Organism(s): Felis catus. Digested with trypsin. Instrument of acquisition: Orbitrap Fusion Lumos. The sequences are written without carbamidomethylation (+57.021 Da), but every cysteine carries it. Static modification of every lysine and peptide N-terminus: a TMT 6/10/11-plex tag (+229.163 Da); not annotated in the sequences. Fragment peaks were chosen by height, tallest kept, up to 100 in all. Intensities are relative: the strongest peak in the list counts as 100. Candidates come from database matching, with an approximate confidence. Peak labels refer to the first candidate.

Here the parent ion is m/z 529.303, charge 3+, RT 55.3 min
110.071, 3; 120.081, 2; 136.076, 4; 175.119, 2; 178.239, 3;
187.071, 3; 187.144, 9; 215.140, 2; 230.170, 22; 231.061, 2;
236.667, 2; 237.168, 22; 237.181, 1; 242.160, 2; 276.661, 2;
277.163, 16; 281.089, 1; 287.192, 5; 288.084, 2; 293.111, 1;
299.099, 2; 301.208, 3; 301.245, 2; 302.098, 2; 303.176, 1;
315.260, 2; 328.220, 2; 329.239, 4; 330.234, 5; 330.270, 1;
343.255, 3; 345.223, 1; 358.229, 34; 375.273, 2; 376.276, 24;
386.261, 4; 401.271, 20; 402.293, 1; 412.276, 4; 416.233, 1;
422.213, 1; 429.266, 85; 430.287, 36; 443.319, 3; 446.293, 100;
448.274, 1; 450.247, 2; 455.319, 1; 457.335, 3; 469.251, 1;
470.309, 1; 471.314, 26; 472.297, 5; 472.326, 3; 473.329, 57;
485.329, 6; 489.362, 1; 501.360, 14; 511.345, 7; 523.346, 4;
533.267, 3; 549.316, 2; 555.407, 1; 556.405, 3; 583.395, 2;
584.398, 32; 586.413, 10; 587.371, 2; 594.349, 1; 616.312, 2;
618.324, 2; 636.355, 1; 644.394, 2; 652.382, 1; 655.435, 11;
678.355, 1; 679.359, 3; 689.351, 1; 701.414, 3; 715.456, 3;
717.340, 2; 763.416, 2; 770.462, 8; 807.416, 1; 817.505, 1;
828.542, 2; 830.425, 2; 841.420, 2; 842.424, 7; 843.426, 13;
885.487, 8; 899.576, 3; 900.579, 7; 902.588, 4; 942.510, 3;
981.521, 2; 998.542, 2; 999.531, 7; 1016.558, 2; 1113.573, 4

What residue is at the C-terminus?
It is lysine (K).

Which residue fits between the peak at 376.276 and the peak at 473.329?
The peaks are 97.053 apart, matching proline (P) with residue mass 97.053.

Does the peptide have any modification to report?
The answer is no.

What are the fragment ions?
230.170 whole tag
237.168 y2(2+)
288.084 internal DDG
301.208 b1
302.098 internal ADD
330.234 a2
358.229 b2
376.276 y1
443.319 a3
455.319 y2-H2O
471.314 b3
473.329 y2
556.405 a4
584.398 b4
587.371 y3
644.394 y4
655.435 b5
701.414 y5
770.462 b6
885.487 b7
942.510 b8
981.521 b9-H2O
999.531 b9
1113.573 b10

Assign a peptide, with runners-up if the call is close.
* AGLLADDGGNPK: 0.99

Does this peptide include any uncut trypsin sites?
Zero.

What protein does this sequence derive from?
FXYD domain-containing ion transport regulator (A0ABI8A4A6), residues 145 to 156; the same sequence is also encoded elsewhere (other genes: 1).

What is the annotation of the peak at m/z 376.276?
What appears at m/z 376.276 is y1, namely the last residue (K), charge 1+.